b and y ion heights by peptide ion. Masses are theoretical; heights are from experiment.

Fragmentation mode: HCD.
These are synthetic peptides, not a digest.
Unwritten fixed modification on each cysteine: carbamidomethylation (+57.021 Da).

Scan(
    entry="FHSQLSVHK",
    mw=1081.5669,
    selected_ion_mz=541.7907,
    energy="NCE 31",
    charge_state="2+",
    peak_mz=np.array([147.113, 284.172, 285.135, 372.167, 383.240, 468.257, 470.272, 500.225, 583.356, 613.309, 700.341, 711.415, 798.447, 935.506, 936.469]),
    rel=np.array([12, 26, 100, 10, 4, 55, 9, 3, 6, 6, 3, 9, 98, 1, 5]),
    annotation=["y1", "y2", "b2", "b3", "y3", "y8²⁺", "y4", "b4", "y5", "b5", "b6", "y6", "y7", "y8", "b8"]
)

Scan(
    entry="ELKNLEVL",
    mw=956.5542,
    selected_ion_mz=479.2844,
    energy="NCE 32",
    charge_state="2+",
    peak_mz=np.array([132.102, 231.170, 243.134, 364.203, 371.229, 485.272, 598.356, 715.435, 727.398, 826.467]),
    rel=np.array([100, 37, 7, 2, 4, 29, 13, 6, 45, 9]),
    annotation=["y1", "y2", "b2", "b6²⁺", "b3", "b4", "b5", "y6", "b6", "b7"]
)

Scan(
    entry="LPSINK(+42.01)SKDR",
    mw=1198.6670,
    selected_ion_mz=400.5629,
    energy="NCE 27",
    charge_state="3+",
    peak_mz=np.array([175.119, 211.144, 290.146, 338.193, 395.214, 418.241, 451.756, 495.272, 505.273, 543.799, 675.378, 789.421, 902.505, 989.537]),
    rel=np.array([8, 5, 3, 2, 16, 3, 22, 95, 11, 100, 6, 19, 5, 6]),
    annotation=["y1", "b2", "y2", "y5²⁺", "y6²⁺", "y3", "y7²⁺", "y8²⁺", "y4", "y9²⁺", "y5", "y6", "y7", "y8"]
)

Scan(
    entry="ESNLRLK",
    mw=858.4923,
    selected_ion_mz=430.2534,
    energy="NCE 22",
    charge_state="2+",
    peak_mz=np.array([147.113, 217.082, 260.197, 322.216, 331.125, 365.732, 416.298, 529.382, 643.425, 713.394, 730.457]),
    rel=np.array([62, 21, 42, 32, 12, 100, 52, 32, 81, 47, 29]),
    annotation=["y1", "b2", "y2", "y5²⁺", "b3", "y6²⁺", "y3", "y4", "y5", "b6", "y6"]
)